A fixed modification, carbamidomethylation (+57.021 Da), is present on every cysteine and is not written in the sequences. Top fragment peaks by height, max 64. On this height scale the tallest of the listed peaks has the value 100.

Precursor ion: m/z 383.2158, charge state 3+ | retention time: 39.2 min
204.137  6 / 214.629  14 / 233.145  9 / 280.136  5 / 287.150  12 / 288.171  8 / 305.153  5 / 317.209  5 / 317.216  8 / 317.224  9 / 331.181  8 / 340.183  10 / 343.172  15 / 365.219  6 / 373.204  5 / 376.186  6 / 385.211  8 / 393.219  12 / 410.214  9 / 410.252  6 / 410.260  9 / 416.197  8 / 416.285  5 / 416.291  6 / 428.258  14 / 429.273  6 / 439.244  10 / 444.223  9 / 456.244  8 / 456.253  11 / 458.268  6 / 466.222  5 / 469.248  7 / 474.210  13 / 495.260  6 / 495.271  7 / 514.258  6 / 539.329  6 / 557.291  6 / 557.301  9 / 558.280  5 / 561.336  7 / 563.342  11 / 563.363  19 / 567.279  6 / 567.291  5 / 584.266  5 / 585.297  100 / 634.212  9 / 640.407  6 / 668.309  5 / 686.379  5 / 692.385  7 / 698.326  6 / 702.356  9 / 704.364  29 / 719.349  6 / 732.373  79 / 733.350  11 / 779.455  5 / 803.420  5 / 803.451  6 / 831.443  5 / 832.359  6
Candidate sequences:
  ERGLEFVIGK (90%)
Modifications: none
Monoisotopic mass: 1146.6397 Da
Precursor mass error: -12.3 ppm
Intensity explained: 44%
Bonds covered: 7 of 9
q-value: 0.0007
From protein: Tungsten-containing aldehyde ferredoxin oxidoreductase (NEF87_000184, A0ABY6HK49)
Position in protein: 618-627
Protein's organism: Candidatus Lokiarchaeum
Marked peaks:
| m/z | ion |
|---|---|
| 204.137 | y2 |
| 288.171 | y8(3+) |
| 317.216 | y3 |
| 343.172 | b3 |
| 376.186 | EFV internal |
| 416.285 | y4 |
| 428.258 | a4 |
| 456.253 | b4 |
| 557.301 | a5 |
| 563.363 | y5 |
| 567.291 | b5-H2O |
| 585.297 | b5 |
| 692.385 | y6 |
| 732.373 | b6 |
| 831.443 | b7 |

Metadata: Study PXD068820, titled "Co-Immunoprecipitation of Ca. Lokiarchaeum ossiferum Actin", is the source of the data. This one is from Candidatus Lokiarchaeum ossiferum. Conditions of this sample: material: formaldehyde-crosslinked cell lysate; treatment: IgG beads (control); extract: immunoprecipitation, on-bead digest. The enzyme used for digestion was trypsin. Instrument used: timsTOF HT.